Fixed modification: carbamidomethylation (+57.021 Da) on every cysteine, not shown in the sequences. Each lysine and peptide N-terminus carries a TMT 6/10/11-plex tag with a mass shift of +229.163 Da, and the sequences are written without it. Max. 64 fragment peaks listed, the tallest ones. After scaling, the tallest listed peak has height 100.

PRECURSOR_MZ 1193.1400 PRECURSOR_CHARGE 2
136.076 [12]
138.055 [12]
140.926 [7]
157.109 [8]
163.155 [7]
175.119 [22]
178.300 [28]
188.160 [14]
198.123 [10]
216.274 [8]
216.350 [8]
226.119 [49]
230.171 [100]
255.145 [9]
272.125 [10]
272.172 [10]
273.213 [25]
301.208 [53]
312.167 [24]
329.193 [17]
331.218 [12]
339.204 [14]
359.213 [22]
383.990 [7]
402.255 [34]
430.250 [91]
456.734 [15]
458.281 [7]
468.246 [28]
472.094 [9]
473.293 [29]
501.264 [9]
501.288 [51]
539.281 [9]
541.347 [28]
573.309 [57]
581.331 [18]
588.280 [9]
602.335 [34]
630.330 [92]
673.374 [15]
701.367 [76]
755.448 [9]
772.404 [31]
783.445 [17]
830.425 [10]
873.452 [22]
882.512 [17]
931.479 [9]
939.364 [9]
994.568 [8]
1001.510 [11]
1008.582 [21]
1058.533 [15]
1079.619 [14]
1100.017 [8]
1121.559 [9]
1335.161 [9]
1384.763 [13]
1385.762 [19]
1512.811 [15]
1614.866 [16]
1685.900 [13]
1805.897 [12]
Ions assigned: {"175.12": "y1", "272.17": "y2", "329.19": "y3", "541.35": "y5", "1008.58": "y9", "1079.62": "y10", "1384.76": "y13", "1512.81": "y15", "301.21": "b1", "430.25": "b2", "501.29": "b3", "630.33": "b4", "701.37": "b5", "772.40": "b6", "873.45": "b7", "1001.51": "b9", "1058.53": "b10", "157.11": "y1-H2O", "255.15": "y2-NH3", "312.17": "y3-NH3", "273.21": "a1", "402.26": "a2", "473.29": "a3", "602.34": "a4", "673.37": "a5", "198.12": "int PQ-CO", "226.12": "int PQ", "272.13": "int AEA", "339.20": "int PQI", "468.25": "int PQIE", "581.33": "int PQIEL", "230.17": "tag ion", "1385.76": "y13 13C"}
Ranking: {"AEAEAATGAGFTAPQIELVGPR": "about even", "AEAEAATGAGFTAPQLELVGPR": "about even"}
I/L variants: identical fragment masses.
Observed mass: 2384.265 Da

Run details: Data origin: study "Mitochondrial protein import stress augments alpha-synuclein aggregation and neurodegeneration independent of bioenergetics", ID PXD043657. Sampled organism(s): Mus musculus. Sample conditions: material: spinal cord, Triton X-100 insoluble fraction; extract: 0.5% Triton X-100 insoluble fraction. Digestion of the proteins employed trypsin. Acquisition instrument: Orbitrap Fusion Lumos.